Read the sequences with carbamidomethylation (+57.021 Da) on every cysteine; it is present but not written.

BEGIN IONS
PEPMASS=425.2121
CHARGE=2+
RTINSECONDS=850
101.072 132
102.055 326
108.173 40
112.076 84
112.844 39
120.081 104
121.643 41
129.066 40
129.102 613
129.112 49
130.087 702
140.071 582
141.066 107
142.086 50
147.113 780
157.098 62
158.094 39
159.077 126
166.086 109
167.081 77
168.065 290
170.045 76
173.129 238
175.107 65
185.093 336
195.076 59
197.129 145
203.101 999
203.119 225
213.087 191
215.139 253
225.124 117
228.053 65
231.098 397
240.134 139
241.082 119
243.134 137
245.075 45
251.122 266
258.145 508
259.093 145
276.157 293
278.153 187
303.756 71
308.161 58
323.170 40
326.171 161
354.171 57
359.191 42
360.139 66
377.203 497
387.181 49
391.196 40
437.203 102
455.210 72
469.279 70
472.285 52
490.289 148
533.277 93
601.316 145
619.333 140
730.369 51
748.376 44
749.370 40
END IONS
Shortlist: {"TEELTEK": "99%"}
Modified residues: none; Molecular formula: C35H60N8O16; Mass error: -3.6 ppm; Explained intensity: 61%; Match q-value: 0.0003; Source protein: T-complex protein 1 subunit gamma (CCT3, P48605); Location: 337-343; Protein's organism: Drosophila melanogaster
What each peak is:
m/z 102.06: immonium E
m/z 129.10: y1-H2O
m/z 130.09: y1-NH3
m/z 147.11: y1
m/z 197.13: internal LT-H2O
m/z 203.10: a2
m/z 213.09: b2-H2O
m/z 215.14: internal LT
m/z 225.12: internal EL-H2O
m/z 231.10: b2
m/z 241.08: internal EE-H2O
m/z 243.13: internal EL
m/z 258.15: y2-H2O
m/z 259.09: internal EE
m/z 276.16: y2
m/z 359.19: y3-H2O
m/z 360.14: b3
m/z 377.20: y3
m/z 455.21: b4-H2O
m/z 472.29: y4-H2O
m/z 490.29: y4
m/z 601.32: y5-H2O
m/z 619.33: y5
m/z 730.37: y6-H2O
m/z 748.38: y6

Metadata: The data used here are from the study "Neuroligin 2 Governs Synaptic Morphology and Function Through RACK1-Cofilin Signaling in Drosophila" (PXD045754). Sample: Drosophila melanogaster. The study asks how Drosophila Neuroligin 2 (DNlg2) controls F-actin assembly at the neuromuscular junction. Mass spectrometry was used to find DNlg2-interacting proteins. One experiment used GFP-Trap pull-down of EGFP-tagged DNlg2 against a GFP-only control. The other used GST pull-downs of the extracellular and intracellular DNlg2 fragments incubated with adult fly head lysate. Pull-down of protein complexes from Drosophila adult head lysates with GFP-Trap agarose or GST antibody plus Protein A/G agarose; trypsin digestion; LC-MS/MS on Q Exactive; searched against UniProt Drosophila proteins. Sample details: extract: affinity pull-down. Proteolysis: trypsin. Fragmentation by HCD; spectra measured on Q Exactive.